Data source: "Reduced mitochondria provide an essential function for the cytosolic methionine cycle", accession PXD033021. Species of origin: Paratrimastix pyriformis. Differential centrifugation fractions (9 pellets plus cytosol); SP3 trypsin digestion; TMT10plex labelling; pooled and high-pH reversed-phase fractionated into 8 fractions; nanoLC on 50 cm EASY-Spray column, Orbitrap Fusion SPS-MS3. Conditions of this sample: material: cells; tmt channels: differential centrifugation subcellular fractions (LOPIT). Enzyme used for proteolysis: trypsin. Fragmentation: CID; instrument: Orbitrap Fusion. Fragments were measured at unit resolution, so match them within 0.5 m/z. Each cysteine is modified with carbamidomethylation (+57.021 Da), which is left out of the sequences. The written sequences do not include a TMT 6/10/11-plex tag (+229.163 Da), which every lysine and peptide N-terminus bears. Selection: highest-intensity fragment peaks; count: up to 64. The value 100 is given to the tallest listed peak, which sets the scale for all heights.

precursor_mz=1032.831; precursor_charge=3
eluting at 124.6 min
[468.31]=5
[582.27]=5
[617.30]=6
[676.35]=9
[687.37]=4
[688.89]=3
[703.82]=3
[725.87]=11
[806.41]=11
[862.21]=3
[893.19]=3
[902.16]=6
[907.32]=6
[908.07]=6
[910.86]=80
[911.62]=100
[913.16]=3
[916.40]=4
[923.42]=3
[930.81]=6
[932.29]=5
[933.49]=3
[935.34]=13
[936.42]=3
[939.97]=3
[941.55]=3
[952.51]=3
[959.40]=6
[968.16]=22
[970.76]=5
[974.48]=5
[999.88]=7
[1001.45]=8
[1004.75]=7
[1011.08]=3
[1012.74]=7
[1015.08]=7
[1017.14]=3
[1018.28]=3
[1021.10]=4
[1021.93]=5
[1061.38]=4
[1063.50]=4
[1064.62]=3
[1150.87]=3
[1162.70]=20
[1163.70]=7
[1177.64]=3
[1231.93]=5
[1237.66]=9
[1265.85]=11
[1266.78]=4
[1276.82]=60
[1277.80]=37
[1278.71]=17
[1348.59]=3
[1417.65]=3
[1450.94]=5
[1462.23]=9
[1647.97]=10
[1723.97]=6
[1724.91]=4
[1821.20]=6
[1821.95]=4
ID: EDQGFEQVNPPPTYGFEDSLNTNIR, probability 0.90
Modified residues: only the fixed ones | Formula: C133[13C]4H203N34[15N]O47 | Intensity explained: 46% | Residues whose order the peaks leave open: E1-F5, P11-Y14, G15-L20, N21-R25
Peak annotations:
ion	m/z
y5+	617.30
b5+	806.41
y16++	910.86
b6+	935.34
b6+ 13C	936.42
y17++	968.16
b7+	1063.50
b7+ 13C	1064.62
b8+	1162.70
b8+ 13C	1163.70
y11+	1265.85
y11+ 13C	1266.78
b9+	1276.82
b9+ 13C	1277.80
y15+	1723.97
y15+ 13C	1724.91
y16+	1821.20